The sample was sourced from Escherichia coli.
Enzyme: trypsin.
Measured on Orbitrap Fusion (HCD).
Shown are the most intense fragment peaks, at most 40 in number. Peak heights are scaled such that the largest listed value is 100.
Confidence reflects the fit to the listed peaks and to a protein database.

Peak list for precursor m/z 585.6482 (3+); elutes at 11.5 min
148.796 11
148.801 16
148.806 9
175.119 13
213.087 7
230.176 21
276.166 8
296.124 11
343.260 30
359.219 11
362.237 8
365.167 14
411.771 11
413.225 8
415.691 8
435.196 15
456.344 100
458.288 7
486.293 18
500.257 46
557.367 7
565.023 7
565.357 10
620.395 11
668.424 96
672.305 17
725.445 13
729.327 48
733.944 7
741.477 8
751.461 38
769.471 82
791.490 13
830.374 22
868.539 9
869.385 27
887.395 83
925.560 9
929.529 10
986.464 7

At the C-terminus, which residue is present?
Arginine [R].

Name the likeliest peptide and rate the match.
1. [+229.1629]-LLPDTVGTGGDSHTR - very strong, 99%

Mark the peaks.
[(175.119, "y1"), (213.087, "int(PD)"), (276.166, "y2"), (365.167, "y7(2+)"), (413.225, "y3"), (415.691, "y8(2+)"), (435.196, "y9-H2O(2+)"), (500.257, "y4"), (668.424, "b4"), (672.305, "y6"), (729.327, "y7"), (751.461, "b5-H2O"), (769.471, "b5"), (830.374, "y8"), (868.539, "b6"), (869.385, "y9-H2O"), (887.395, "y9"), (925.560, "b7"), (986.464, "y10")]

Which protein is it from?
Aconitate hydratase B (acnB, P36683), residues 487 to 501.